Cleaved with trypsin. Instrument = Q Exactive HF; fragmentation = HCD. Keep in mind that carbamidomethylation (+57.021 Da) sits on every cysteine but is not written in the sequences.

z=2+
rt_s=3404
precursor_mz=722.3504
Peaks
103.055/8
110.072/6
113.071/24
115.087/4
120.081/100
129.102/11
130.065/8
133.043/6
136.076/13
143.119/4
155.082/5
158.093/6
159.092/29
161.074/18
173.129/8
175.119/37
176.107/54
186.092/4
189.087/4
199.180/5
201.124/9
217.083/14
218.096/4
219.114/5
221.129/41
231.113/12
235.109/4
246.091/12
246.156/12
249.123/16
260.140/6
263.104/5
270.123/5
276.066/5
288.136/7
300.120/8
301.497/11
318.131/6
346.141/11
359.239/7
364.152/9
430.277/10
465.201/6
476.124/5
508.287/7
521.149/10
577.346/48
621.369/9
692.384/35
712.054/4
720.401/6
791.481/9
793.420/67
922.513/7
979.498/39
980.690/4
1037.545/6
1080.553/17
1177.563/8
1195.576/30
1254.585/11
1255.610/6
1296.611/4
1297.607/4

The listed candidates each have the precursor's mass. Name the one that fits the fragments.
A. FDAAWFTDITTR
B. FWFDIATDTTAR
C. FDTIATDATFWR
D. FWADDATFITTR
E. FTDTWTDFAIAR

E; FTDTWTDFAIAR. Matched fragment ions of the b and y series: 3 for A, 3 for B, 5 for C, 2 for D and 14 for E.

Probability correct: 99%
Peak assignments: immonium F 120.08, y1-NH3 158.09, immonium W 159.09, y1 175.12, TD-CO internal 189.09, TD internal 217.08, FA internal 219.11, a2 221.13, b2-H2O 231.11, DF-CO internal 235.11, y2 246.16, b2 249.12, TW-CO internal 260.14, DF internal 263.10, TW-H2O internal 270.12, TW internal 288.14, TDT-H2O internal 300.12, TDT internal 318.13, b3-H2O 346.14, y3 359.24, b3 364.15, y4 430.28, b4 465.20, y5 577.35, y6 692.38, y7 793.42, y8 979.50, y9 1080.55, y10-H2O 1177.56, y10 1195.58, y11 1296.61, y11 isotope 1297.61